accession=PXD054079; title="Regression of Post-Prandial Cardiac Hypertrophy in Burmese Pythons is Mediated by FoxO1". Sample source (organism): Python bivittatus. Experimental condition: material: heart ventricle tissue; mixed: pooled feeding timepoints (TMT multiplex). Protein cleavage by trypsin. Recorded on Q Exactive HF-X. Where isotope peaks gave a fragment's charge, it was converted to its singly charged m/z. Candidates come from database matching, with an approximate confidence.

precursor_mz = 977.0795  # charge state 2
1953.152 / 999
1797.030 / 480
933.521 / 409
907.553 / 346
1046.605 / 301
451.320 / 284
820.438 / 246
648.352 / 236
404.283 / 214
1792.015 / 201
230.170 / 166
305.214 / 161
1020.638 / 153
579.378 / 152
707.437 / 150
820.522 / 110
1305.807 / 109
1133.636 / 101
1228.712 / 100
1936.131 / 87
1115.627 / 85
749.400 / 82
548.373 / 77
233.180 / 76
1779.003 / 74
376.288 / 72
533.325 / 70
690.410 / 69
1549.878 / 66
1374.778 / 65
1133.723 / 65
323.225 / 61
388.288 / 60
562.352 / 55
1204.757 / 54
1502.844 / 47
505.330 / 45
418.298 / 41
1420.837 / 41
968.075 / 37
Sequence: (+304.21)-VEDTALISLQQK(+304.21) (confidence 0.99)
PTMs: a TMTpro tag on the N-terminus and a TMTpro tag on K12; Share of listed intensity explained: 79%; Bonds covered: 11 of 11; From protein: Calpain-5-like (LOC103051404, A0A9F2NHM3); Protein positions: 398-409; Organism: Python bivittatus; Precursor neutral mass: 1952.144 Da; Order not shown by the fragments: none
Peak annotations:
whole tag	305.214
a1	376.288
b1	404.283
y1	451.320
a2	505.330
b2	533.325
y2-17	562.352
y2	579.378
b3	648.352
y3-17	690.410
y3	707.437
b4	749.400
b5	820.438
y4	820.522
y5	907.553
b6	933.521
p-18(2+)	968.075
y6	1020.638
b7	1046.605
b8-18	1115.627
b8	1133.636
y7	1133.723
y8	1204.757
b9-18	1228.712
y9	1305.807
b10	1374.778
y10	1420.837
b11	1502.844
y11	1549.878
p	1953.152